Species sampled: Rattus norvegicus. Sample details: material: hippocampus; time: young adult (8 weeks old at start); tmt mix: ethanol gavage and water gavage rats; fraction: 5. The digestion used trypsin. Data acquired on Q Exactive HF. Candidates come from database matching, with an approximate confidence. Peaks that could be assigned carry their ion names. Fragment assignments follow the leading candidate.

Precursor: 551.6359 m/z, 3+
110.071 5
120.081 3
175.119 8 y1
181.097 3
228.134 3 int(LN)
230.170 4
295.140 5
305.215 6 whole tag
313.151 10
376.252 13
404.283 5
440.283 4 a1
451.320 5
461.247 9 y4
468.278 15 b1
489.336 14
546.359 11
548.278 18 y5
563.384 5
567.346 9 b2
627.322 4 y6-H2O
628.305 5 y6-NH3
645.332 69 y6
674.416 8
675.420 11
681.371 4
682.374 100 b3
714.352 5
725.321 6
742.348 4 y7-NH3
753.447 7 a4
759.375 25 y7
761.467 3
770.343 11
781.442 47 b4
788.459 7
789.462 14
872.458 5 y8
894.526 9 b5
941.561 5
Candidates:
- [+304.2071]-YVDVLNPSGTQR (confidence 99%)
Modifications: a TMTpro tag on the N-terminus | Mass error: +0.3 ppm | Explained intensity: 69% | Cleavages seen: 9 of 11 | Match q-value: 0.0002 | Measured neutral mass: 1651.886 Da